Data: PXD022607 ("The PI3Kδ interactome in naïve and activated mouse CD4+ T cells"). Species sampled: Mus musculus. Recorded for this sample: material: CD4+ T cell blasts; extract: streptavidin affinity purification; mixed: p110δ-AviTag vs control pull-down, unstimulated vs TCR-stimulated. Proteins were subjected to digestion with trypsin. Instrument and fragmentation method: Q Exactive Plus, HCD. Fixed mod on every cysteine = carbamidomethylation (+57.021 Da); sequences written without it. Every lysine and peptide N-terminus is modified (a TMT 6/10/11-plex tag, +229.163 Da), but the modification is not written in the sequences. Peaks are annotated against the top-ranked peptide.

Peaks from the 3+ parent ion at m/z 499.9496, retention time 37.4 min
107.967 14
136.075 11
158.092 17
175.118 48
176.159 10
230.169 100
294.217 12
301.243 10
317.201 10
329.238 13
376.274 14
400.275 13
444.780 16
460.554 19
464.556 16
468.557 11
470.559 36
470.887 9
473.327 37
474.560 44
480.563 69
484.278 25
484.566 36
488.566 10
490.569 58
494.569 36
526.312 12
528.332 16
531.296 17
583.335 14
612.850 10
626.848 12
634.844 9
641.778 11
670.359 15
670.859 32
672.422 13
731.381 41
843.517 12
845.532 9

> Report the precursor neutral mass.
Subtract 1.00728 from the m/z and multiply the result by 3: 1496.827 Da.

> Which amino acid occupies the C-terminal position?
Arginine (R).

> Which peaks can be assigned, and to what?
175.118 y1; 484.278 y6^2; 317.201 b1; 531.296 b3; 444.780 b4^2; 526.312 b5^2; 583.335 b6^2; 626.848 b7^2; 158.092 y1-NH3; 136.075 imm Y; 230.169 cleaved tag

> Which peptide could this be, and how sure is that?
SVDKYNSAR
Confidence: secure

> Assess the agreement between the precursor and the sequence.
The mass error is -5.5 ppm, as the calculated m/z is 499.9524.